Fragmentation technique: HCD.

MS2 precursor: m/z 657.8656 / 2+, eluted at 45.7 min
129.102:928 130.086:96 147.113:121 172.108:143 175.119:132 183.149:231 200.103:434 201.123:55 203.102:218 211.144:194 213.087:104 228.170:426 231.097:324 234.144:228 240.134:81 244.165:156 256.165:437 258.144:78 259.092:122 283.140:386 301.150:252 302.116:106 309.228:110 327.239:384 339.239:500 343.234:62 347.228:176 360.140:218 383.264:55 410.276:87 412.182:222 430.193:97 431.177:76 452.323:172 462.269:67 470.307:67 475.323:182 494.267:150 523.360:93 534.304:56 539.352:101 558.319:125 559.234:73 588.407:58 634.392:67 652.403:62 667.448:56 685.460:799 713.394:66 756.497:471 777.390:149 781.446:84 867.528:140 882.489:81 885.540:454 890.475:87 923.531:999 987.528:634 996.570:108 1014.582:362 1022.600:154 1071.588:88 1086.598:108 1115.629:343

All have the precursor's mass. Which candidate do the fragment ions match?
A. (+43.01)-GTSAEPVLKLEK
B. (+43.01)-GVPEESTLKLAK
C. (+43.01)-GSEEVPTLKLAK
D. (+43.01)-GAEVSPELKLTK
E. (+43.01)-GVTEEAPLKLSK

It is E, (+43.01)-GVTEEAPLKLSK. Matched b and y ions stand at 1 for A, 4 for B, 1 for C, 1 for D and 16 for E.

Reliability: 0.99
Fragment assignments: 147.113 [y1 +K] | 234.144 [y2 +S] | 347.228 [y3 +L] | 475.323 [y4 +K] | 588.407 [y5 +L] | 685.460 [y6 +P] | 343.234 [y6 2+] | 756.497 [y7 +A] | 885.540 [y8 +E] | 1014.582 [y9 +E] | 1115.629 [y10 +T] | 558.319 [y10 2+] | 200.103 [b2 +(+43.01)-GV] | 301.150 [b3 +T] | 430.193 [b4 +E] | 559.234 [b5 +E] | 129.102 [y1-H2O] | 130.086 [y1-NH3] | 667.448 [y6-H2O] | 867.528 [y8-H2O] | 996.570 [y9-H2O] | 283.140 [b3-H2O] | 412.182 [b4-H2O] | 172.108 [a2] | 339.239 [PLK internal] | 360.140 [TEE internal] | 410.276 [APLK internal] | 431.177 [TEEA internal] | 452.323 [PLKL internal] | 539.352 [PLKLS internal]